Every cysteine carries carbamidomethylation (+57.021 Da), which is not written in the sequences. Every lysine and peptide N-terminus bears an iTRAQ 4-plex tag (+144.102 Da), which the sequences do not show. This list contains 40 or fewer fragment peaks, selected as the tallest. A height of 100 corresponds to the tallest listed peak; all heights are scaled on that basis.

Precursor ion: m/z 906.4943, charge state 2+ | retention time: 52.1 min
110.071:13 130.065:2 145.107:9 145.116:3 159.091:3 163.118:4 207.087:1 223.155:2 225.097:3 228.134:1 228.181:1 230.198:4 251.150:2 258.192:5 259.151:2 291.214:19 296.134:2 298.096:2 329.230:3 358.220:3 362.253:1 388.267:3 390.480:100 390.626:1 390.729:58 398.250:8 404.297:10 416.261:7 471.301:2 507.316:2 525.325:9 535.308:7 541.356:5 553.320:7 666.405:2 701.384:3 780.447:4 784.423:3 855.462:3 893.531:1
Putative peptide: LASHLNLAM(+15.99)CHLK
Confidence in the match: confident
Close rivals: -
PTMs: oxidation on M9
Chemical formula: C73[13C]6H134N22[15N]2O20S2
Theoretical neutral mass: 1810.9790 Da
Precursor error: -2.7 ppm
Share of listed intensity explained: 61%
From protein: Peptidyl-prolyl cis-trans isomerase FKBP4 (FKBP4, Q02790)
Position in protein: 319-331
Observed mass: 1810.974 Da
Residues whose order the peaks leave open: A8-M9
Identified fragments:
y1: 291.21
y2: 404.30
y3: 541.36
y4: 701.38
b1: 258.19
b2: 329.23
b3: 416.26
b4: 553.32
b5: 666.41
b6: 780.45
b6++: 390.73
b7: 893.53
y5-CH4SO: 784.42
y6-CH4SO: 855.46
b3-H2O: 398.25
b4-H2O: 535.31
a1: 230.20
a3: 388.27
a4: 525.33
int(SH-H2O): 207.09
int(HL-CO): 223.16
int(SH): 225.10
int(LN): 228.13
int(HL): 251.15
int(ASH): 296.13
int(CH): 298.10
imm H: 110.07
tag ion: 145.11

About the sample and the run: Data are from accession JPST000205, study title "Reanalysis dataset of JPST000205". Sample: Homo sapiens. Conditions of this sample: strain: HCT116; material: cells; health: colorectal cancer; itraq mix: metastatic clone (116, 117) vs non-metastatic parent clone (114, 115). For digestion, trypsin was used. Spectrometer: LTQ Orbitrap Velos.